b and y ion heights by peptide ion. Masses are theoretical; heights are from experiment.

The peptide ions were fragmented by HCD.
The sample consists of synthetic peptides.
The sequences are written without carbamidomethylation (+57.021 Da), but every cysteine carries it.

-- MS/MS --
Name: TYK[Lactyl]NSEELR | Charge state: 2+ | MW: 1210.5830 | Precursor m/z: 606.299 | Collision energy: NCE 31
# m/z;Intensität;Zuordnung
175.119;0.256;y1+
265.118;0.182;b2+
288.203;0.248;y2+
417.246;0.101;y3+
465.234;0.211;b3+
474.243;0.183;y7++
519.243;0.055;b8++
546.288;0.102;y4+
555.775;0.093;y8++
579.277;0.013;b4+
633.320;0.349;y5+
747.363;1.000;y6+
924.395;0.009;b7+
947.479;0.729;y7+
1110.543;0.020;y8+

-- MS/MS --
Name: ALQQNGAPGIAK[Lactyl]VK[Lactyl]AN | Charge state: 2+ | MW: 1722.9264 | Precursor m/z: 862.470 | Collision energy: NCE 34
# m/z;Intensität;Zuordnung
133.061;0.472;y1+
185.128;0.295;b2+
204.098;0.495;y2+
313.187;0.487;b3+
404.214;1.000;y3+
503.282;0.229;y4+
555.289;0.416;b5+
683.347;0.844;b7+
950.505;0.332;b10+
1021.543;0.379;b11+
1041.594;0.740;y9+
1320.727;0.184;b13+

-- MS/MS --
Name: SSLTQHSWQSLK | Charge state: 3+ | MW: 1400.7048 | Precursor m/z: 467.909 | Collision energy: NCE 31
# m/z;Intensität;Zuordnung
147.113;0.815;y1+
175.071;0.823;b2+
260.197;0.176;y2+
288.155;0.054;b3+
327.664;0.016;b6++
347.229;0.457;y3+
374.703;0.009;y6++
389.203;0.051;b4+
443.233;0.479;y7++
475.287;0.134;y4+
507.262;0.086;y8++
557.786;1.000;y9++
614.328;0.858;y10++
654.321;0.088;b6+
657.844;0.412;y11++
661.367;0.190;y5+
741.353;0.007;b7+
748.399;0.515;y6+
885.458;0.643;y7+
927.432;0.002;b8+
1013.516;0.105;y8+
1055.490;0.016;b9+
1114.564;0.030;y9+

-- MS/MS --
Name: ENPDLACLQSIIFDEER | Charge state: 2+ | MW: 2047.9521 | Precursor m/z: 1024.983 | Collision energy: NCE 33
# m/z;Intensität;Zuordnung
175.119;0.506;y1+
244.093;0.211;b2+
304.162;0.219;y2+
433.204;0.335;y3+
456.173;0.044;b4+
548.231;0.139;y4+
569.257;0.051;b5+
640.294;0.111;b6+
695.299;0.433;y5+
808.384;0.538;y6+
903.441;0.076;y15++
913.408;0.052;b8+
921.468;0.190;y7+
1008.500;0.637;y8+
1128.499;0.218;b10+
1136.558;0.641;y9+
1249.642;0.423;y10+
1409.673;1.000;y11+
1480.710;0.744;y12+
1593.794;0.171;y13+
1708.821;0.053;y14+
1805.874;0.105;y15+

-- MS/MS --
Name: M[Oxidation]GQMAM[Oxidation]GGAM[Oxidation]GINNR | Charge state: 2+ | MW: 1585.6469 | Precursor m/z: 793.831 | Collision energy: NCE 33
# m/z;Intensität;Zuordnung
175.119;0.233;y1+
205.064;0.236;b2+
289.162;0.891;y2+
333.123;1.000;b3+
464.163;0.242;b4+
535.200;0.119;b5+
682.236;0.043;b6+

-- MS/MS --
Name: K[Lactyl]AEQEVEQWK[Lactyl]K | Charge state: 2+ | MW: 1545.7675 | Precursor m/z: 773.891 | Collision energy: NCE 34
# m/z;Intensität;Zuordnung
147.113;0.862;y1+
272.160;0.887;b2+
347.229;1.000;y2+
401.203;0.798;b3+
529.262;0.259;b4+
533.308;0.485;y3+
661.367;0.300;y4+
790.409;0.492;y5+
889.478;0.234;y6+
1275.622;0.201;y9+

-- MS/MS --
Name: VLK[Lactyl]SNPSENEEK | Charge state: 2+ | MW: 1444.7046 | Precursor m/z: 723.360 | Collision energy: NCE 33
# m/z;Intensität;Zuordnung
147.113;0.117;y1+
213.160;0.161;b2+
413.276;0.362;b3+
519.241;0.202;y4+
735.316;0.194;y6+
832.368;0.897;y7+
946.411;0.414;y8+
1033.443;1.000;y9+
1233.559;0.459;y10+

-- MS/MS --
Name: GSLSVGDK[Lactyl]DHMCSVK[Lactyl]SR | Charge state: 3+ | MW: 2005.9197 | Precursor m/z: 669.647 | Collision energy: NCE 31
# m/z;Intensität;Zuordnung
145.061;0.258;b2+
175.119;1.000;y1+
258.145;0.258;b3+
262.151;0.088;y2+
345.177;0.308;b4+
444.245;0.011;b5+
462.267;0.144;y3+
538.752;0.098;y8++
648.367;0.059;y5+
680.287;0.016;b12++
723.803;0.010;b13++
782.348;0.262;y12++
831.882;0.028;y13++
916.911;0.088;b16++
931.437;0.034;b9+
1076.498;0.016;y8+
1359.567;0.029;b12+

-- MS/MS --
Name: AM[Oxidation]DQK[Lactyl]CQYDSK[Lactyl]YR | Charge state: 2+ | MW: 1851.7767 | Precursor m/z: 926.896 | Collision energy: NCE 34
# m/z;Intensität;Zuordnung
175.119;0.661;y1+
219.080;0.533;b2+
334.107;0.363;b3+
338.182;0.416;y2+
462.165;0.298;b4+
538.298;0.226;y3+
625.330;1.000;y4+
662.281;0.157;b5+
740.357;0.590;y5+
903.421;0.759;y6+
1031.479;0.666;y7+

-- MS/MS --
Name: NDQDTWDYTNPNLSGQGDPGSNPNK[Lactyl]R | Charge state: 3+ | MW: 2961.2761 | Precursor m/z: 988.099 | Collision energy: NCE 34
# m/z;Intensität;Zuordnung
175.119;0.132;y1+
358.136;0.067;b3+
375.235;0.038;y2+
471.244;0.132;y8++
473.163;0.043;b4+
574.210;0.050;b5+
586.331;0.295;y4+
700.374;0.051;y5+
787.406;0.094;y6+
844.427;0.068;y7+
855.414;0.049;y16++
941.480;1.000;y8+
1056.507;0.040;y9+
1113.528;0.102;y10+
1241.587;0.047;y11+
1298.608;0.073;y12+
1385.640;0.114;y13+
1498.724;0.045;y14+

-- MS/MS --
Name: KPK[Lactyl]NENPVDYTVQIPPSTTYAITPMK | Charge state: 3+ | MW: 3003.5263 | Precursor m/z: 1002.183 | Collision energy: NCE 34
# m/z;Intensität;Zuordnung
147.113;0.082;y1+
278.153;0.039;y2+
375.206;0.177;y3+
392.203;0.051;b6++
412.223;0.042;y7++
440.730;0.083;b7++
476.254;0.098;y4+
490.264;0.060;b8++
547.777;0.091;b9++
605.313;0.044;y11++
653.839;0.418;y12++
660.375;0.056;y6+
669.357;0.087;b5+
679.833;0.079;b11++
783.400;0.337;b6+
880.452;0.040;b7+
979.521;0.196;b8+
1094.548;0.295;b9+
1112.566;0.041;y10+
1209.618;0.124;y11+
1257.611;0.039;b10+
1306.671;1.000;y12+
1358.659;0.088;b11+
1419.755;0.093;y13+
1457.727;0.083;b12+
1585.786;0.080;b13+
1698.870;0.059;b14+

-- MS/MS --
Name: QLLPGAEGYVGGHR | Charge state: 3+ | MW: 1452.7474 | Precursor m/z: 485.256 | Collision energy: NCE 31
# m/z;Intensität;Zuordnung
156.593;0.038;y2++
175.119;0.905;y1+
213.614;0.100;y4++
242.150;0.248;b2+
263.148;0.200;y5++
312.178;0.066;y2+
355.234;0.261;b3+
369.199;0.285;y3+
426.221;1.000;y4+
452.287;0.006;b4+
473.230;0.168;y9++
501.741;0.014;y10++
525.289;0.411;y5+
550.268;0.506;y11++
580.345;0.051;b6+
606.810;0.058;y12++
640.325;0.045;b13++
663.352;0.117;y13++
688.353;0.082;y6+
745.374;0.454;y7+
874.417;0.097;y8+
929.473;0.048;b9+
945.454;0.011;y9+
1002.475;0.226;y10+